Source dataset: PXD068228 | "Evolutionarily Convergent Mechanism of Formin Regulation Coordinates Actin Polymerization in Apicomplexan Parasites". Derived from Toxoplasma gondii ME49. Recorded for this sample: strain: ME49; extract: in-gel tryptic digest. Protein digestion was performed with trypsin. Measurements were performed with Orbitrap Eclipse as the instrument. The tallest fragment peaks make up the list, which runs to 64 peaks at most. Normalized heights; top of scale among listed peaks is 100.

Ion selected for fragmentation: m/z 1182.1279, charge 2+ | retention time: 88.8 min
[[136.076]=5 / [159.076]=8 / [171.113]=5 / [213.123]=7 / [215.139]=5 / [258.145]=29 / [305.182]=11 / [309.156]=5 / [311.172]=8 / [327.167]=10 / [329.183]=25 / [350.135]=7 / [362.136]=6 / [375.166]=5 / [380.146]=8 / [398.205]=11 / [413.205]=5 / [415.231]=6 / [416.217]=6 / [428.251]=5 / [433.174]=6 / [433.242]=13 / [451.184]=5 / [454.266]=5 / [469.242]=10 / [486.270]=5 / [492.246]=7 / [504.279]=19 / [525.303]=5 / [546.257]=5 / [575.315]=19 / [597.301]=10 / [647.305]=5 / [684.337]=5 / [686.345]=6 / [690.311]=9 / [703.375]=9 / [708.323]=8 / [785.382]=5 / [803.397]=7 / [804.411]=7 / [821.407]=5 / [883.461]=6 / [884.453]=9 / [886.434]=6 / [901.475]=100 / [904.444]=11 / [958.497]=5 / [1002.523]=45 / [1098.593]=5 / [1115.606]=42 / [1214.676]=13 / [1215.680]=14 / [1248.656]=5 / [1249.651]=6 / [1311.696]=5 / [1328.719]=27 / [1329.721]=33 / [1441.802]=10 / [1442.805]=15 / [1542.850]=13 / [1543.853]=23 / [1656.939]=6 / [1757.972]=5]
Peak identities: 305.182 = y3 +SAK, 433.242 = y4 +Q, 504.279 = y5 +A, 575.315 = y6 +A, 703.375 = y7 +Q, 901.475 = y9 +PT, 1002.523 = y10 +T, 1115.606 = y11 +L, 1214.676 = y12 +V, 1328.719 = y13 +N, 1441.802 = y14 +L, 1542.850 = y15 +T, 159.076 = b2 +SA, 258.145 = b3 +V, 329.183 = b4 +A, 492.246 = b5 +Y, 708.323 = b7 +DT, 821.407 = b8 +L, 1248.656 = b12, 415.231 = y4-18, 416.217 = y4-17, 486.270 = y5-18, 686.345 = y7-17, 883.461 = y9-18, 884.453 = y9-17, 1311.696 = y13-17, 311.172 = b4-18, 690.311 = b7-18, 803.397 = b8-18, 904.444 = b9-18, 171.113 = internal AV, 215.139 = internal TL, 309.156 = internal PTQ-18, 327.167 = internal PTQ, 350.135 = internal AYD, 362.136 = internal YDT-18, 380.146 = internal YDT, 398.205 = internal PTQA, 428.251 = internal TLNV, 451.184 = internal AYDT, 469.242 = internal PTQAA, 597.301 = internal PTQAAQ, 136.076 = immonium Y, 1215.680 = y12 M+1, 1249.651 = b12 M+1, 1329.721 = y13 M+1, 1442.805 = y14 M+1, 1543.853 = y15 M+1
Interpretation: SAVAYDTLTLNVLTPTQAAQSAK (99%)
Mods: none | Calculated mass: 2362.2380 Da | Matched intensity: 89% | Bond coverage: 17 of 22 | Taxon: Toxoplasma gondii | Measured neutral mass: 2362.241 Da | Order not shown by the fragments: S1-A2, D6-T7, P15-T16, S21-K23